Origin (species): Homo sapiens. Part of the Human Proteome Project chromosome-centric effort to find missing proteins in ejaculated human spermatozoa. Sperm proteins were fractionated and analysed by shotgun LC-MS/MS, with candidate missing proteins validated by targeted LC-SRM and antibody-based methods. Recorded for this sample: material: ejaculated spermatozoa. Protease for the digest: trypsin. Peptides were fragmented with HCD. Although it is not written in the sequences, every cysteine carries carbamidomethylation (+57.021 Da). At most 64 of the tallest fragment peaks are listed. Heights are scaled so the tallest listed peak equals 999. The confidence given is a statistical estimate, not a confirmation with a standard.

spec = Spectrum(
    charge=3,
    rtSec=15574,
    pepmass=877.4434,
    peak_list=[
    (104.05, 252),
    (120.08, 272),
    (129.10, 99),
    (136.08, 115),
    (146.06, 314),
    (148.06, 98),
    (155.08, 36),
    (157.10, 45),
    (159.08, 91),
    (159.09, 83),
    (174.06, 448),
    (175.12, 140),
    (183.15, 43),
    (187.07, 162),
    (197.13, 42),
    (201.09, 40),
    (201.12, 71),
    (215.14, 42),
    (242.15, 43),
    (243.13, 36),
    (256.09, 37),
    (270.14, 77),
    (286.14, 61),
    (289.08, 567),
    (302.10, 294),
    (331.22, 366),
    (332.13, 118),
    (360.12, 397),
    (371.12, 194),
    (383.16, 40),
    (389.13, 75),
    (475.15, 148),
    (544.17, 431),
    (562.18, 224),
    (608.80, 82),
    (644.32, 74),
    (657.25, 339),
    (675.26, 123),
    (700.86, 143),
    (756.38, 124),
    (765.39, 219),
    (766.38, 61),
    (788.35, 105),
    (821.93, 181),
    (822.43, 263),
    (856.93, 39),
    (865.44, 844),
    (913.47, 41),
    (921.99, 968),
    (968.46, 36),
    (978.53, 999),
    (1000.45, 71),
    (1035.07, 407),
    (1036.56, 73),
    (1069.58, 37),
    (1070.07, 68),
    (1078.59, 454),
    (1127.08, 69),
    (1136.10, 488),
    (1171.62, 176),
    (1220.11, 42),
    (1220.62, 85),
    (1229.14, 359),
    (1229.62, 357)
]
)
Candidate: [+42.0106]-MDADSLLLSLELASGSGQGLSPDRR (confident, 99%)
Theoretical neutral mass: 2629.3017 Da
Precursor error: +2.5 ppm
Explained intensity: 85%
Bonds covered: 15 of 24
Observed mass: 2629.308 Da
Peaks accounted for: imm(M) = 104.05; a1 = 146.06; internal AS = 159.08; b1 = 174.06; y1 = 175.12; internal DA = 187.07; internal SL = 201.12; internal LE-CO = 215.14; internal LE = 243.13; b2 = 289.08; internal DAD = 302.10; y2 = 331.22; a3 = 332.13; b3 = 360.12; internal DADS = 389.13; b4 = 475.15; b5-H2O = 544.17; b5 = 562.18; y12 2+ = 608.80; y13 2+ = 644.32; b6-H2O = 657.25; b6 = 675.26; y14 2+ = 700.86; y15-H2O 2+ = 756.38; y15 2+ = 765.39; b7 = 788.35; y16 2+ = 821.93; y16 2+ 13C = 822.43; y17-NH3 2+ = 856.93; y17 2+ = 865.44; y18-NH3 2+ = 913.47; y18 2+ = 921.99; y19 2+ = 978.53; y20 2+ = 1035.07; y21-H2O 2+ = 1069.58; y21-NH3 2+ = 1070.07; y21 2+ = 1078.59; y22-H2O 2+ = 1127.08; y22 2+ = 1136.10; y23 2+ = 1171.62; y24-NH3 2+ = 1220.62; y24 2+ = 1229.14